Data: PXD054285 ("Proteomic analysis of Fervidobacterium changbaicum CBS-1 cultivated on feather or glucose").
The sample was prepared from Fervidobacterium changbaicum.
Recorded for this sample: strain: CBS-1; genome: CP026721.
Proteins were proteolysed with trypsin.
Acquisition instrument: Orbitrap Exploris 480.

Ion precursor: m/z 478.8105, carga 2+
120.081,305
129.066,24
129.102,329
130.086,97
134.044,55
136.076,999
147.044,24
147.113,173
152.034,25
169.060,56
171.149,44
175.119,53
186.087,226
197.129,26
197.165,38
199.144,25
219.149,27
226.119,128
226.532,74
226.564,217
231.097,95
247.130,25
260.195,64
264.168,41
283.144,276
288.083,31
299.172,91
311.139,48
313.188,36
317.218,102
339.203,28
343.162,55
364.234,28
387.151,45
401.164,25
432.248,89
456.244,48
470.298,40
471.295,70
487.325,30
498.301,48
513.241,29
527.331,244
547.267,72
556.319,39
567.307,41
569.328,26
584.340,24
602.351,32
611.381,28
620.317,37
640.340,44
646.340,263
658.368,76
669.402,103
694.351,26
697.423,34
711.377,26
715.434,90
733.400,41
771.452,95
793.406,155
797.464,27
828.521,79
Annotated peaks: y1 147.113, y2 260.195, y4 487.325, y5 602.351, y6 715.434, y7 828.521, b4 470.298, b5 584.340, b6 697.423, y1-H2O 129.102, y1-NH3 130.086, b5-NH3 567.307
Possible sequences:
  KLIDNILK: high, 90%
Molecular formula: C44H81N11O12
Backbone bonds with an ion: 7 of 7
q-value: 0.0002
Protein's organism: Fervidobacterium changbaicum
Neutral mass: 955.606 Da
Stretches of unproven order: none